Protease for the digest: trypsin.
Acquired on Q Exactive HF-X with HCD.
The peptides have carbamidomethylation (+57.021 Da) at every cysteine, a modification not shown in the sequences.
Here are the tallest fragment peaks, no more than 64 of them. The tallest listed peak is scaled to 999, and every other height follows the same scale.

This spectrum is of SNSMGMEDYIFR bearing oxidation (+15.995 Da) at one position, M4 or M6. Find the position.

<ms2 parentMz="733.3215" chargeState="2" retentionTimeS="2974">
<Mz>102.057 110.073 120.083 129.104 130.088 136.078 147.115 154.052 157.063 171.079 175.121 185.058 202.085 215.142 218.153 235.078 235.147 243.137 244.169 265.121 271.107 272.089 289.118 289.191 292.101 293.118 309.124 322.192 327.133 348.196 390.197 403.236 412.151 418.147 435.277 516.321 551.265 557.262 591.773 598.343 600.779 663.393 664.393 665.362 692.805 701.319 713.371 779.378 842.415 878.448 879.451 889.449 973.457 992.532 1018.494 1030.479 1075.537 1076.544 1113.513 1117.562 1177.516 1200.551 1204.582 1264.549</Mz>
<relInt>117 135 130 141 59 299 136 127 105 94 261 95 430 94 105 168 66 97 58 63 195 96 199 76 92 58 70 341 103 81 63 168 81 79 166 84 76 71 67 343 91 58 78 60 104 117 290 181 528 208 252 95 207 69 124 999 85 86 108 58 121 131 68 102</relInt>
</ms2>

The modification is placed on M4, which gives SNSM(ox)GMEDYIFR. Compatible with y7+ at 973.457 and y8+ at 1030.479: M4. Not compatible: M6.

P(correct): 99%
Explained peaks:
1030.479 y8+
842.415 y6+
202.085 b2+
598.343 y4+
322.192 y2+
136.078 imm. Y
713.371 y5+
175.121 y1+
973.457 y7+
289.118 b3+
271.107 b3-H2O+
235.078 SM(ox) internal
435.277 y3+
1200.551 y10-CH4SO+
120.083 imm. F
1177.516 y9+
102.057 imm. E
701.319 precursor-CH4SO++
1113.513 y9-CH4SO+
1264.549 y10+
272.089 b3-NH3+
185.058 b2-NH3+
292.101 SM(ox)G internal
418.147 b4-H2O+